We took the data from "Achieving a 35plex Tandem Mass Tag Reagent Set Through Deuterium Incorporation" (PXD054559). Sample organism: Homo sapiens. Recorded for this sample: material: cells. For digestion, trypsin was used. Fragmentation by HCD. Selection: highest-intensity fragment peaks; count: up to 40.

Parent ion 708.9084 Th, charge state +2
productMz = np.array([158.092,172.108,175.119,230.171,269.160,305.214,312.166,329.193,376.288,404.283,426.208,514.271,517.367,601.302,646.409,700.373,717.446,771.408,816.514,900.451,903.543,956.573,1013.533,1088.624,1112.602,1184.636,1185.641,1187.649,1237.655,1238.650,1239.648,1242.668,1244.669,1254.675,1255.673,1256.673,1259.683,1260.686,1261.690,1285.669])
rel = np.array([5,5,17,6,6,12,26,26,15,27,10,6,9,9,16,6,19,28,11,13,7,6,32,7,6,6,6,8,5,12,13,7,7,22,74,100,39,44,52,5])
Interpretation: [TMTpro]-VLEAVSANPGR
Confidence: firm
PTMs: a TMTpro tag on the N-terminus | Formula: C55[13C]7H106N16[15N]2O19 | Calculated mass: 1415.8057 Da | Share of listed intensity explained: 42% | Backbone bonds with an ion: 8 of 10 | Measured neutral mass: 1415.802 Da | Order not fixed by the main ion series: A7-N8, P9-G10
Fragment annotation: y1+ 175.119, y3+ 329.193, y5+ 514.271, y6+ 601.302, y7+ 700.373, y8+ 771.408, y9+ 900.451, y10+ 1013.533, b1+ 404.283, b2+ 517.367, b3+ 646.409, b4+ 717.446, b5+ 816.514, b6+ 903.543, b8+ 1088.624, y1-NH3+ 158.092, y3-NH3+ 312.166, y4-NH3+ 426.208, b7-H2O+ 956.573, a1+ 376.288, intact tag 305.214